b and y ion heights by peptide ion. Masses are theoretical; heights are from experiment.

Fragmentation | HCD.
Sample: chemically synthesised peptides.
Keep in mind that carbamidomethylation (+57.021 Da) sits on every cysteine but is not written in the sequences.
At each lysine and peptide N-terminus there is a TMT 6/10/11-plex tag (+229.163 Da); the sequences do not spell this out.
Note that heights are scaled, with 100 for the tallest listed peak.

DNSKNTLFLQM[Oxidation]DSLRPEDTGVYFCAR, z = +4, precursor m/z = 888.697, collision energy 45
{175.119, 59%} y1 / {246.156, 14%} y2 / {345.197, 36%} b1 / {406.187, 11%} y3 / {452.269, 13%} b4^2 / {459.240, 18%} b2 / {509.290, 34%} b5^2 / {553.255, 17%} y4
{559.814, 67%} b6^2 / {616.356, 77%} b7^2 / {657.793, 2%} y11^2 / {689.890, 68%} b8^2 / {716.318, 19%} y5 / {735.843, 4%} y12^2 / {746.432, 27%} b9^2 / {792.385, 7%} y13^2
{810.461, 9%} b10^2 / {815.387, 8%} y6 / {835.901, 39%} y14^2 / {860.444, 9%} b18^3 / {872.408, 23%} y7 / {893.415, 8%} y15^2 / {903.530, 3%} b4 / {973.456, 100%} y8
{1000.511, 3%} b22^3 / {1017.573, 8%} b5 / {1088.483, 27%} y9 / {1119.601, 4%} b15^2 / {1126.556, 2%} b25^3 / {1217.526, 11%} y10 / {1231.705, 6%} b7 / {1314.578, 75%} y11
{1378.773, 4%} b8

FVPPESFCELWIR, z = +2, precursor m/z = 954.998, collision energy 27
{175.119, 5%} y1 / {288.203, 1%} y2 / {377.239, 35%} b1 / {476.307, 100%} b2 / {573.360, 2%} b3 / {587.366, 5%} y4 / {668.821, 2%} y10^2 / {717.348, 25%} y11^2
{766.882, 2%} y12^2 / {799.455, 5%} b5 / {876.440, 1%} y6 / {886.487, 1%} b6 / {1110.540, 3%} y8 / {1322.629, 2%} b9 / {1336.635, 3%} y10 / {1433.688, 37%} y11
{1435.713, 2%} b10 / {1532.757, 4%} y12

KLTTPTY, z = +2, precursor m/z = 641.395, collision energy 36
{182.081, 7%} y1 / {283.129, 22%} y2 / {380.182, 54%} y3 / {451.807, 100%} b4^2 / {481.229, 9%} y4 / {550.858, 48%} b6^2 / {587.428, 21%} b1 / {700.512, 15%} b2
{801.560, 19%} b3 / {902.608, 28%} b4